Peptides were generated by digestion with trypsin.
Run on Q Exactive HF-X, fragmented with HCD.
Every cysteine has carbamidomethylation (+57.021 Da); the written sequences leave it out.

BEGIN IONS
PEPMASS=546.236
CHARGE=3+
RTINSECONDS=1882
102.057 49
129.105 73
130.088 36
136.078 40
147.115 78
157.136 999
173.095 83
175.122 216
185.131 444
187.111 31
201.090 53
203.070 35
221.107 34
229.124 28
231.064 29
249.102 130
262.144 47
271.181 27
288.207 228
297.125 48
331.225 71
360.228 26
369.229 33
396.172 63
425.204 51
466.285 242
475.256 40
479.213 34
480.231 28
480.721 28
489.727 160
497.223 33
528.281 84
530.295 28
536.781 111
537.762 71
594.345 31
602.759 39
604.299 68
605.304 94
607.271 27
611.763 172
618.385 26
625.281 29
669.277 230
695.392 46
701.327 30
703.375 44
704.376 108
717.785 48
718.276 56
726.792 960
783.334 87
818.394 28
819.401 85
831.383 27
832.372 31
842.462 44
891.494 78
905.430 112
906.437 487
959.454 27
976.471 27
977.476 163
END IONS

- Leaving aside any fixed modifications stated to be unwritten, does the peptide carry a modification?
  Negative.

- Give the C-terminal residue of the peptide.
  R = arginine.

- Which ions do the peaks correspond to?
  175.122 y(1) +R
331.225 y(2) +R
425.204 y(6)^2
489.727 y(7)^2 +E
611.763 y(9)^2 +ED
669.277 y(10)^2 +D
726.792 y(11)^2 +D
783.334 y(12)^2 +L
185.131 b(2) +AL
701.327 y(5)-NH3
831.383 y(6)-H2O
832.372 y(6)-NH3
480.721 y(7)-H2O^2
602.759 y(9)-H2O^2
717.785 y(11)-H2O^2
718.276 y(11)-NH3^2
157.136 a(2)
203.070 int DD-CO
229.124 int LD
231.064 int DD
102.057 Imm-E

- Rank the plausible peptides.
  ALDDEDEMEEERR
How sure: 99%
Likely also present: LASDVEDNVK (2+), giving y(1) 147.115, y(3) 360.228, y(4) 475.256, y(5) 604.299, y(6) 703.375, y(8) 905.430, y(9) 976.471